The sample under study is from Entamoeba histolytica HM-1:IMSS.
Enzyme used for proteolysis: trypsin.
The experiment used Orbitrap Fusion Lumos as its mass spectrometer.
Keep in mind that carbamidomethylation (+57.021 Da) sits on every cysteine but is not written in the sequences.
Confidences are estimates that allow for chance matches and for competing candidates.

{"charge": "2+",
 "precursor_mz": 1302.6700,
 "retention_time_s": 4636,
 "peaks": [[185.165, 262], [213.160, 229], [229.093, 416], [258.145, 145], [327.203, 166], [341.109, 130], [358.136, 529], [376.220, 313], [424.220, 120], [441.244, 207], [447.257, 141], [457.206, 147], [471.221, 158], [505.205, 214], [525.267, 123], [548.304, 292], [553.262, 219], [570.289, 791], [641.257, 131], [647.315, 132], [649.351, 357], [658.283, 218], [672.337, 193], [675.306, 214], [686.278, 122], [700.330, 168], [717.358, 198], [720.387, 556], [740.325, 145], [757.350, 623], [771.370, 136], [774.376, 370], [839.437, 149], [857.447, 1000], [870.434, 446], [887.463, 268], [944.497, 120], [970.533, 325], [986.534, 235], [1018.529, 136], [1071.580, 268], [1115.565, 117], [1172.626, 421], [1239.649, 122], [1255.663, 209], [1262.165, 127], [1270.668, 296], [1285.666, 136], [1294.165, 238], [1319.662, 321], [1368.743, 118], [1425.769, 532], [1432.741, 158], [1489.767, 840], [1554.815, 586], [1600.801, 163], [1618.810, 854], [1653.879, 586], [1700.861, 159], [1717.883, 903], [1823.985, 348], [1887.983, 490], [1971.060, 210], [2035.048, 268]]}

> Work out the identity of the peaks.
857.447 [y(8)], 1717.883 [y(16)], 1618.810 [y(15)], 1489.767 [y(14)], 570.289 [b(5)], 757.350 [b(7)-NH3], 1554.815 [y(15)-CH4SO], 1653.879 [y(16)-CH4SO], 720.387 [y(7)], 1425.769 [y(14)-CH4SO], 358.136 [int. NNE], 1887.983 [y(18)], 870.434 [b(8)-NH3], 1172.626 [y(11)], 229.093 [int. NN], 774.376 [b(7)], 649.351 [y(6)], 1823.985 [y(18)-CH4SO], 970.533 [y(9)], 1319.662 [y(12)], 376.220 [y(3)], 1270.668 [p-CH4SO²⁺], 548.304 [y(5)], 1071.580 [y(10)], 2035.048 [y(19)], 887.463 [b(8)], 185.165 [a(2)], 1294.165 [p-NH3²⁺], 986.534 [b(9)], 213.160 [b(2)], 553.262 [b(5)-NH3], 505.205 [int. NNEF], 1971.060 [y(19)-CH4SO], 1255.663 [y(12)-CH4SO], 441.244 [b(4)], 717.358 [b(6)], 700.330 [b(6)-NH3], 327.203 [b(3)], 1600.801 [y(15)-H2O], 1700.861 [y(16)-NH3], 471.221 [int. INNE], 839.437 [y(8)-H2O], 258.145 [y(2)-NH3], 447.257 [y(4)], 424.220 [b(4)-NH3], 944.497 [y(18)²⁺], 1368.743 [y(13)-CH4SO], 1115.565 [b(10)]

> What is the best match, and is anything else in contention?
VINNEFGIVEGLM[Oxidation]TTIHATTATQK (0.99)